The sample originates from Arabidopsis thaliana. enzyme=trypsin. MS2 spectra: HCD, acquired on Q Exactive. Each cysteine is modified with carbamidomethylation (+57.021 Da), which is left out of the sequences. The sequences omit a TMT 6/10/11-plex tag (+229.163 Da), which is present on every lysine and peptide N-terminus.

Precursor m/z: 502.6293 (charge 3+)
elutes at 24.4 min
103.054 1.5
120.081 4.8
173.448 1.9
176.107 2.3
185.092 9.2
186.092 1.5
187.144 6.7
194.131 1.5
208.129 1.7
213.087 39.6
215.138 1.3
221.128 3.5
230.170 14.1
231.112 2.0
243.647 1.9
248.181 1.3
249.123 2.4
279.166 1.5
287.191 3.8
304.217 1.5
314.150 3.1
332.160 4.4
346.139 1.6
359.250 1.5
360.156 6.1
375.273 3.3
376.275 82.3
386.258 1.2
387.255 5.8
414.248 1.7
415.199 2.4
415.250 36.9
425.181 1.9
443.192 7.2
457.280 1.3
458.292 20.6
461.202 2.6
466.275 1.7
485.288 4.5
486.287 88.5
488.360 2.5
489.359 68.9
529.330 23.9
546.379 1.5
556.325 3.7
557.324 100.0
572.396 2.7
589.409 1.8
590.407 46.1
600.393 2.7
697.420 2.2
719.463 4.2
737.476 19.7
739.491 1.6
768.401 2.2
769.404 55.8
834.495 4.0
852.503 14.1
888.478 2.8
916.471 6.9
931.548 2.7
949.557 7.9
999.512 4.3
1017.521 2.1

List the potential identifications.
GQAAPDFTLK
Estimated probability: 0.99

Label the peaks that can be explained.
376.275 [y1+ +K]; 489.359 [y2+ +L]; 590.407 [y3+ +T]; 737.476 [y4+ +F]; 852.503 [y5+ +D]; 949.557 [y6+ +P]; 287.191 [b1+ +G]; 415.250 [b2+ +Q]; 486.287 [b3+ +A]; 557.324 [b4+ +A]; 769.404 [b6+ +PD]; 916.471 [b7+ +F]; 1017.521 [b8+ +T]; 359.250 [y1-NH3+]; 572.396 [y3-H2O+]; 719.463 [y4-H2O+]; 834.495 [y5-H2O+]; 931.548 [y6-H2O+]; 466.275 [y6-H2O++]; 999.512 [b8-H2O+]; 387.255 [a2+]; 458.292 [a3+]; 529.330 [a4+]; 888.478 [a7+]; 185.092 [PD-CO internal]; 187.144 [TL-CO internal]; 213.087 [PD internal]; 215.138 [TL internal]; 221.128 [FT-CO internal]; 231.112 [FT-H2O internal]; 249.123 [FT internal]; 360.156 [PDF internal]; 461.202 [PDFT internal]; 120.081 [imm F]; 230.170 [cleaved tag]

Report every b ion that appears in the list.
b1, b2, b3, b4, b6, b7 and b8.

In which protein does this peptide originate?
Peroxiredoxin Q, chloroplastic (PRXQ, Q9LU86), residues 72 to 81 (other genes whose proteins hold it: 2).